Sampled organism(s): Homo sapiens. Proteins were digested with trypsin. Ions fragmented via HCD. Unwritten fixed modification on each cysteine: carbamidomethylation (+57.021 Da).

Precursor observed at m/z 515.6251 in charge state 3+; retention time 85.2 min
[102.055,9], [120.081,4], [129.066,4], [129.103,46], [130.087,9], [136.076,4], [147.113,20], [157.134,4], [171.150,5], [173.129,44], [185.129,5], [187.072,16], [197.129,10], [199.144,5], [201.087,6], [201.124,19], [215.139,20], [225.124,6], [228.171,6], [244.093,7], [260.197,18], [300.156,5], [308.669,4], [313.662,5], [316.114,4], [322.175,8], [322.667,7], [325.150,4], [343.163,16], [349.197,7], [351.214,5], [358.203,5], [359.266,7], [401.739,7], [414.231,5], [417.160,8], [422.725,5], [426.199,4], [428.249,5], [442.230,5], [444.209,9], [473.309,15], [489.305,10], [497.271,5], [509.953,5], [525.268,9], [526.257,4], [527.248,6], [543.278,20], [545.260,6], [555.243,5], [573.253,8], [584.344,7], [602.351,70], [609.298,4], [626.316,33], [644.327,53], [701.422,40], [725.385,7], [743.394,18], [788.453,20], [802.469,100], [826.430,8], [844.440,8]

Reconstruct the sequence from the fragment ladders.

Taking the precursor at m/z 515.6251 with its charge of 3+, we get a neutral mass of 1543.853 Da.

From a start of water plus a proton (19.018), the y ions read from the C-terminal end:
y1 147.113: +128.095 = K
y2 260.197: +113.084 = L/I
y3 359.266: +99.069 = V
y4 473.309: +114.043 = N
y5 602.351: +129.042 = E
y6 701.422: +99.071 = V
y7 802.469: +101.047 = T
Interval from the last y ion to the full peptide (MH+): 742.39 = an unassigned stretch

b series, read from the N-terminus, starting from a proton (1.007):
b2 228.171: +227.164 = a gap consistent with K + V
b4 428.249: +200.078 = a gap consistent with A + E
b5 543.278: +115.029 = D
b6 644.327: +101.049 = T
b7 743.394: +99.067 = V
b8 844.440: +101.046 = T

The steps fix <227.164><200.078>DTVTVENVLK, where a mass stands for residues that they leave open. I and L are not distinguished.

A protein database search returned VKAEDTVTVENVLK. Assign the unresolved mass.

- VK: calculated 227.163, observed 227.164
- AE: calculated 200.080, observed 200.078
The peptide's calculated mass is 1543.846 Da.

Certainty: almost certain
Identified fragments: 102.055 (E immonium); 129.103 (y1-H2O); 130.087 (y1-NH3); 147.113 (y1); 173.129 (TV-CO internal); 201.087 (AE internal); 201.124 (TV internal); 228.171 (b2); 244.093 (EN internal); 260.197 (y2); 313.662 (b6-H2O++); 316.114 (AED internal); 322.667 (b6++); 325.150 (VEN-H2O internal); 343.163 (VEN internal); 351.214 (y6++); 359.266 (y3); 401.739 (y7++); 417.160 (AEDT internal); 422.725 (b8++); 428.249 (b4); 442.230 (VENV internal); 444.209 (KAED internal); 473.309 (y4); 509.953 (p-NH3+++); 525.268 (b5-H2O); 526.257 (b5-NH3); 543.278 (b5); 584.344 (y5-H2O); 602.351 (y5); 626.316 (b6-H2O); 644.327 (b6); 701.422 (y6); 725.385 (b7-H2O); 743.394 (b7); 802.469 (y7); 826.430 (b8-H2O); 844.440 (b8)